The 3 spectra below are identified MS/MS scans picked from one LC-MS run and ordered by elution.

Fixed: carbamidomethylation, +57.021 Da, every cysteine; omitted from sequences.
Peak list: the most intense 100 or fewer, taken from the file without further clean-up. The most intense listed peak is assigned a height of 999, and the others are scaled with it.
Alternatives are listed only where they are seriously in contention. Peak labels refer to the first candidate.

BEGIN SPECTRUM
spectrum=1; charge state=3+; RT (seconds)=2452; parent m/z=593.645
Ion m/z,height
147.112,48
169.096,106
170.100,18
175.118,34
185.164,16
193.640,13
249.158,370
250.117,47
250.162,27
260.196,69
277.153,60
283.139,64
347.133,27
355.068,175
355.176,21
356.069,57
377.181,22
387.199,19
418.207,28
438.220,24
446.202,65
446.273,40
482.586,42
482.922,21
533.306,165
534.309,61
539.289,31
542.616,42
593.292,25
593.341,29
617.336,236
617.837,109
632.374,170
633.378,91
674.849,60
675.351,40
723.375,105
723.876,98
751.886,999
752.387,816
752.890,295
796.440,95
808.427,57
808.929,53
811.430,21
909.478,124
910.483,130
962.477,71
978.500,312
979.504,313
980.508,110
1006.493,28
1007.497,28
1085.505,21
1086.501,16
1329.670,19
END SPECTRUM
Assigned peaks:
ion	m/z
y(14)(2+)	751.886
y(14)(2+) iso1	752.387
a(2)	249.158
y(14)(2+) iso2	752.890
y(11)(2+)	617.336
y(11)(2+) iso1	617.837
y(13)(2+)	723.375
y(13)(2+) iso1	723.876
y(12)(2+)	674.849
b(2)	277.153
y(15)(2+)	808.427
y(15)(2+) iso1	808.929
y(13)(3+)	482.586
y(12)(2+) iso1	675.351
y(1)	175.118
y(15)(3+)	539.289
a(2) iso1	250.162
y(13)(3+) iso1	482.922
Assignment: YIGPDGNLRDYVVAAR
Certainty: 0.90
Intensity explained: 56%
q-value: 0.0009
Organism: Mycolicibacterium smegmatis
Measured neutral mass: 1777.913 Da
Residues whose order the peaks leave open: G6-A15

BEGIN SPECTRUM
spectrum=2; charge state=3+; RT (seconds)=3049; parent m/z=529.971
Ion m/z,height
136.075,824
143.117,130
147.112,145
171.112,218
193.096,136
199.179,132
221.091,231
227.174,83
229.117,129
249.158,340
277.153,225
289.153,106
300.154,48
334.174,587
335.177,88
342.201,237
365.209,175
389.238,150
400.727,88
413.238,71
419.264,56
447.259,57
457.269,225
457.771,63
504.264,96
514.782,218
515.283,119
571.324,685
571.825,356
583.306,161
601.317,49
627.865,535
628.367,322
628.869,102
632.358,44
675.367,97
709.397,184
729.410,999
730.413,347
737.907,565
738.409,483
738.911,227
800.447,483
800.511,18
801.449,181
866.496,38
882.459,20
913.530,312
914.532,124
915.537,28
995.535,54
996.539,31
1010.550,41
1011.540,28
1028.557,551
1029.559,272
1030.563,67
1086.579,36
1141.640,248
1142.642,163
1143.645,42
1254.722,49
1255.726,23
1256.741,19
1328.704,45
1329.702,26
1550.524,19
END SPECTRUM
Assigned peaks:
ion	m/z
y(6)	729.410
imm Y	136.075
y(10)(2+)	571.324
b(3)	334.174
y(13)(2+)	737.907
y(9)	1028.557
y(11)(2+)	627.865
y(13)(2+) iso1	738.409
y(7)	800.447
y(10)(2+) iso1	571.825
y(6) iso1	730.413
internal-YL-CO	249.158
y(11)(2+) iso1	628.367
y(8)	913.530
y(9) iso1	1029.559
y(10)	1141.640
internal-LLD	342.201
internal-GY	221.091
y(13)(2+) iso2	738.911
internal-YL	277.153
y(8)(2+)	457.269
b(2)	171.112
y(9)(2+)	514.782
y(12)(2+)	709.397
y(7) iso1	801.449
y(6)(2+)	365.209
y(10) iso1	1142.642
internal-PKDLE	583.306
y(3)	389.238
y(1)	147.112
internal-GY-CO	193.096
internal-LL-CO	199.179
a(2)	143.117
internal-LD	229.117
y(8) iso1	914.532
y(9)(2+) iso1	515.283
y(11)(2+) iso2	628.869
b(6)	675.367
y(4)	504.264
y(7)(2+)	400.727
b(3) iso1	335.177
internal-LL	227.174
internal-LDLA	413.238
y(9) iso2	1030.563
y(8)(2+) iso1	457.771
b(4)	447.259
a(4)	419.264
y(11)	1254.722
internal-DLA	300.154
y(5)	632.358
y(10) iso2	1143.645
y(9)-H2O	1010.550
y(9)-NH3	1011.540
y(8) iso2	915.537
y(11) iso1	1255.726
Assignment: LGYLLDLAPKDLEK
Certainty: 0.99
Intensity explained: 96%
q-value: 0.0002
Organism: Mycolicibacterium smegmatis
Measured neutral mass: 1586.891 Da
Residues whose order the peaks leave open: L12-E13

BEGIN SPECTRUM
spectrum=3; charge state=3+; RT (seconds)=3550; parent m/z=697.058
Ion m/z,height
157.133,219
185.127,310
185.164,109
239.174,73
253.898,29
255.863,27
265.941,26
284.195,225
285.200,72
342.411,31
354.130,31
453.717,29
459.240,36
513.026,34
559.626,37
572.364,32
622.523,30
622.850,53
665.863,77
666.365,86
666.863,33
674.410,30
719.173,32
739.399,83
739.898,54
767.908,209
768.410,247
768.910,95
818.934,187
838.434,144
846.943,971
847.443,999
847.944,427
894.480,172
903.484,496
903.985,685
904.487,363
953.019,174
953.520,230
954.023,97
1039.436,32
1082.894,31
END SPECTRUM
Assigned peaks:
ion	m/z
y(16)(2+) iso1	847.443
y(16)(2+)	846.943
b(10)	903.484
y(16)(2+) iso2	847.944
b(10) iso1	904.487
b(2)	185.127
y(14)(2+) iso1	768.410
y(18)(2+) iso1	953.520
b(3)	284.195
a(2)	157.133
y(14)(2+)	767.908
y(18)(2+)	953.019
y(17)-H2O(2+)	894.480
y(16)-NH3(2+)	838.434
y(18)(2+) iso2	954.023
y(14)(2+) iso2	768.910
y(12)(2+) iso1	666.365
y(13)(2+)	739.399
y(12)(2+)	665.863
b(3) iso1	285.200
y(13)(2+) iso1	739.898
y(12)(2+) iso2	666.863
y(4)	572.364
Assignment: ALVIGTGFSGLGMAIELQRR
Certainty: 0.90
Intensity explained: 79%
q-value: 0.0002
Measured neutral mass: 2088.152 Da
Residues whose order the peaks leave open: A1-L2, G5-T6, S9-G10, L11-E16, L17-R20

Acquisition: The sample comes from Mycolicibacterium smegmatis. Experimental condition: material: cells; genotype: CarD-FLAG; treatment: anhydrotetracycline induction; dose: 1 ng/mL anhydrotetracycline; time: stationary phase (24 h); medium: Middlebrook 7H9 with 0.2% glycerol and 0.05% Tween 80; extract: anti-FLAG immunoprecipitation eluate. Enzyme: trypsin. MS instrument: Orbitrap Fusion Lumos | fragmentation: HCD.